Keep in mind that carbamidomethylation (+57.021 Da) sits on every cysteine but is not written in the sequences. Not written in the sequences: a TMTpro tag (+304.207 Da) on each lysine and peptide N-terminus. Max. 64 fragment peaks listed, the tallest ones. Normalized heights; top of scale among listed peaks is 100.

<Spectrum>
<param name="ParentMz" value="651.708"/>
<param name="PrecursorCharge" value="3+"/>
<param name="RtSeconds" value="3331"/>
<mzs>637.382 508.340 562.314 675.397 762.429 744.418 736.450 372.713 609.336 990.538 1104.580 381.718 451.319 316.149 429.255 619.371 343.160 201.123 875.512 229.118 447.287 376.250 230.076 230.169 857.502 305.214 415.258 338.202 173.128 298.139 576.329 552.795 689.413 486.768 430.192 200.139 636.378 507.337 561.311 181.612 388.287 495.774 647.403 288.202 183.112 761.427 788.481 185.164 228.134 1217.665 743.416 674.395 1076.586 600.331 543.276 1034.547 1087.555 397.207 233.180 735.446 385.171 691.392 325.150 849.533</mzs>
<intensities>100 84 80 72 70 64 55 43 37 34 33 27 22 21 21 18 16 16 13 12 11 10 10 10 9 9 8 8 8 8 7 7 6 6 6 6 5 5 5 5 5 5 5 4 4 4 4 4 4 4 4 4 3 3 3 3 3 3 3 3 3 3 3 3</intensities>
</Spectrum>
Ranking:
* AADISLDNLVEGK (99%)
Modifications: only the fixed ones | Intensity explained: 76% | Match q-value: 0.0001 | Species: Homo sapiens | Neutral mass: 1952.102 Da
Identified fragments: 637.382 is y3, 508.340 is y2, 562.314 is b3, 675.397 is b4, 762.429 is b5, 744.418 is b5-H2O, 736.450 is y4, 990.538 is b7, 1104.580 is b8, 451.319 is y1, 316.149 is internal DIS, 619.371 is y3-H2O, 343.160 is internal LDN, 201.123 is internal IS, 875.512 is b6, 229.118 is internal DI, 447.287 is b2, 376.250 is b1, 230.076 is internal DN, 857.502 is b6-H2O, 305.214 is tag ion, 173.128 is internal IS-CO, 298.139 is internal DIS-H2O, 430.192 is internal SLDN, 200.139 is internal NL-CO, 647.403 is a4, 183.112 is internal IS-H2O, 228.134 is internal NL, 1217.665 is b9, 1076.586 is a8, 1087.555 is b8-NH3, 849.533 is y5

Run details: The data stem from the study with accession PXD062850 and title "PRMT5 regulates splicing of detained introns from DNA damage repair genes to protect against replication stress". This one is from Homo sapiens. Proteolysis: trypsin. MS/MS on Orbitrap Eclipse, fragmentation by HCD.